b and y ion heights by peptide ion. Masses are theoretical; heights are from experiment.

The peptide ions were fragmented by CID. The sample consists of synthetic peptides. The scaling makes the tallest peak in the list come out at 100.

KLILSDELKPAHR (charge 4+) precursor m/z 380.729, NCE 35
912.540: 1 b(8) | 850.489: 1 y(7) | 799.456: 3 b(7) | 721.447: 1 y(6) | 673.396: 1 b(12)²⁺ | 670.413: 11 b(6) | 639.862: 6 y(11)²⁺ | 608.363: 2 y(5) |
604.866: 1 b(11)²⁺ | 583.320: 100 y(10)²⁺ | 569.348: 1 b(10)²⁺ | 555.386: 11 b(5) | 526.778: 70 y(9)²⁺ | 483.262: 88 y(8)²⁺ | 480.268: 41 y(4) | 468.354: 57 b(4) |
464.605: 29 y(12)³⁺ | 456.774: 7 b(8)²⁺ | 449.266: 4 b(12)³⁺ | 426.910: 29 y(11)³⁺ | 425.748: 56 y(7)²⁺ | 400.232: 3 b(7)²⁺ | 389.216: 17 y(10)³⁺ | 383.215: 1 y(3) |
361.227: 43 y(6)²⁺ | 355.270: 49 b(3) | 351.521: 57 y(9)³⁺ | 347.550: 1 b(9)³⁺ | 335.710: 1 b(6)²⁺ | 322.510: 39 y(8)³⁺ | 312.178: 7 y(2) | 304.685: 17 y(5)²⁺ |
284.168: 11 y(7)³⁺ | 278.197: 60 b(5)²⁺ | 242.186: 13 b(2) | 241.154: 33 y(6)³⁺ | 234.681: 2 b(4)²⁺ | 192.111: 1 y(3)²⁺ | 178.139: 1 b(3)²⁺ | 175.119: 8 y(1) |
156.593: 4 y(2)²⁺

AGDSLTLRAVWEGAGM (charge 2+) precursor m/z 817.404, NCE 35
1484.749: 1 b(15) | 1427.728: 1 b(14) | 1390.715: 1 y(13) | 1356.691: 5 b(13) | 1303.683: 1 y(12) | 1299.669: 28 b(12) | 1190.599: 9 y(11) | 1170.627: 39 b(11) |
1089.551: 5 y(10) | 984.547: 100 b(10) | 976.467: 11 y(9) | 885.479: 11 b(9) | 820.366: 1 y(8) | 753.375: 7 y(14)²⁺ | 749.329: 9 y(7) | 742.878: 28 b(15)²⁺ |
714.367: 61 b(14)²⁺ | 695.861: 5 y(13)²⁺ | 678.849: 15 b(13)²⁺ | 658.341: 7 b(7) | 652.345: 3 y(12)²⁺ | 650.338: 71 b(12)²⁺ | 650.260: 71 y(6) | 585.817: 3 b(11)²⁺ |
545.279: 1 y(10)²⁺ | 545.257: 1 b(6) | 464.181: 13 y(5) | 444.209: 5 b(5) | 443.243: 1 b(9)²⁺ | 335.138: 7 y(4) | 331.125: 1 b(4) | 278.117: 1 y(3) |
244.093: 1 b(3)

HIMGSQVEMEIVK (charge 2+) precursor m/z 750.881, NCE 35
1363.696: 6 y(12) | 1354.649: 7 b(12) | 1255.581: 9 b(11) | 1250.612: 100 y(11) | 1142.497: 10 b(10) | 1119.571: 26 y(10) | 1062.550: 4 y(9) | 1013.454: 3 b(9) |
975.518: 3 y(8) | 882.414: 6 b(8) | 847.459: 5 y(7) | 753.371: 1 b(7) | 682.352: 5 y(12)²⁺ | 677.828: 3 b(12)²⁺ | 654.303: 4 b(6) | 628.294: 5 b(11)²⁺ |
625.810: 2 y(11)²⁺ | 619.348: 7 y(5) | 571.752: 4 b(10)²⁺ | 560.289: 1 y(10)²⁺ | 526.244: 2 b(5) | 507.231: 1 b(9)²⁺ | 488.308: 2 y(4) | 488.263: 2 y(8)²⁺ |
439.212: 2 b(4) | 424.233: 1 y(7)²⁺ | 382.191: 3 b(3) | 377.189: 1 b(7)²⁺ | 359.265: 2 y(3) | 251.150: 17 b(2) | 246.181: 2 y(2)

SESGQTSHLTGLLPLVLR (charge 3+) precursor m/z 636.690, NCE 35
1318.821: 1 y(12) | 1311.654: 5 b(13) | 1198.570: 5 b(12) | 1094.730: 1 y(10) | 1085.486: 1 b(11) | 1028.464: 1 b(10) | 981.646: 2 y(9) | 927.417: 1 b(9) |
911.015: 1 y(17)²⁺ | 880.598: 8 y(8) | 867.475: 2 b(17)²⁺ | 846.494: 46 y(16)²⁺ | 823.576: 4 y(7) | 814.333: 1 b(8) | 810.933: 1 b(16)²⁺ | 802.978: 6 y(15)²⁺ |
774.467: 2 y(14)²⁺ | 761.399: 2 b(15)²⁺ | 710.492: 15 y(6) | 710.438: 15 y(13)²⁺ | 704.857: 1 b(14)²⁺ | 677.274: 1 b(7) | 659.914: 2 y(12)²⁺ | 656.331: 30 b(13)²⁺ |
616.398: 3 y(11)²⁺ | 599.789: 23 b(12)²⁺ | 597.408: 100 y(5) | 590.242: 1 b(6) | 543.247: 3 b(11)²⁺ | 514.736: 6 b(10)²⁺ | 500.355: 4 y(4) | 491.326: 2 y(9)²⁺ |
489.194: 1 b(5) | 464.212: 1 b(9)²⁺ | 440.803: 1 y(8)²⁺ | 412.292: 1 y(7)²⁺ | 407.670: 1 b(8)²⁺ | 387.271: 4 y(3) | 361.135: 1 b(4) | 355.750: 5 y(6)²⁺ |
304.114: 1 b(3) | 299.208: 12 y(5)²⁺ | 288.203: 1 y(2) | 217.082: 4 b(2)

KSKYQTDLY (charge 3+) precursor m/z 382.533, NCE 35
851.426: 1 b(7) | 802.362: 1 y(6) | 736.399: 1 b(6) | 635.351: 1 b(5) | 511.240: 1 y(4) | 509.248: 1 y(8)²⁺ | 507.293: 1 b(4) | 482.759: 100 b(8)²⁺ |
465.732: 1 y(7)²⁺ | 426.217: 1 b(7)²⁺ | 410.192: 1 y(3) | 368.703: 1 b(6)²⁺ | 344.229: 3 b(3) | 318.179: 1 b(5)²⁺ | 295.165: 1 y(2) | 254.150: 1 b(4)²⁺ |
216.134: 1 b(2) | 182.081: 16 y(1)

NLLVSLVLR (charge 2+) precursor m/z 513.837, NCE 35
912.624: 1 y(8) | 852.555: 3 b(8) | 799.540: 89 y(7) | 739.471: 6 b(7) | 686.456: 100 y(6) | 640.403: 5 b(6) | 587.388: 61 y(5) | 527.319: 3 b(5) |
500.355: 8 y(4) | 456.816: 3 y(8)²⁺ | 440.287: 38 b(4) | 400.274: 2 y(7)²⁺ | 387.271: 11 y(3) | 341.218: 58 b(3) | 294.197: 1 y(5)²⁺ | 288.203: 8 y(2) |
228.134: 24 b(2) | 175.119: 3 y(1)

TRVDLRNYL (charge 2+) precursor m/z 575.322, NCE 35
1018.543: 1 b(8) | 892.489: 10 y(7) | 855.480: 1 b(7) | 793.420: 6 y(6) | 741.437: 1 b(6) | 678.393: 100 y(5) | 585.336: 3 b(5) | 565.309: 9 y(4) |
524.799: 3 y(8)²⁺ | 509.775: 13 b(8)²⁺ | 472.251: 96 b(4) | 428.243: 13 b(7)²⁺ | 409.208: 1 y(3) | 397.214: 1 y(6)²⁺ | 371.222: 6 b(6)²⁺ | 357.224: 3 b(3) |
295.165: 2 y(2) | 293.171: 1 b(5)²⁺ | 283.158: 1 y(4)²⁺ | 258.156: 5 b(2)

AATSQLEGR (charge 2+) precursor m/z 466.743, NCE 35
861.442: 1 y(8) | 790.405: 35 y(7) | 758.368: 4 b(8) | 701.346: 20 b(7) | 689.358: 34 y(6) | 602.326: 22 y(5) | 572.304: 18 b(6) | 474.267: 42 y(4) |
459.220: 24 b(5) | 431.225: 8 y(8)²⁺ | 395.706: 100 y(7)²⁺ | 361.183: 35 y(3) | 345.182: 1 y(6)²⁺ | 331.161: 5 b(4) | 301.666: 4 y(5)²⁺ | 244.129: 17 b(3) |
237.637: 1 y(4)²⁺ | 232.140: 35 y(2) | 175.119: 7 y(1) | 143.081: 5 b(2)

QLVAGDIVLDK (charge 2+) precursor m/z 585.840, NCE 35
1042.614: 1 y(10) | 1024.567: 2 b(10) | 929.530: 52 y(9) | 909.540: 2 b(9) | 830.462: 100 y(8) | 796.456: 2 b(8) | 759.425: 96 y(7) | 702.403: 14 y(6) |
697.388: 1 b(7) | 587.376: 3 y(5) | 584.304: 1 b(6) | 521.811: 1 y(10)²⁺ | 474.292: 20 y(4) | 469.277: 1 b(5) | 412.255: 5 b(4) | 380.216: 1 y(7)²⁺ |
375.224: 25 y(3) | 351.705: 1 y(6)²⁺ | 341.218: 15 b(3) | 294.192: 1 y(5)²⁺ | 262.140: 12 y(2) | 242.150: 12 b(2)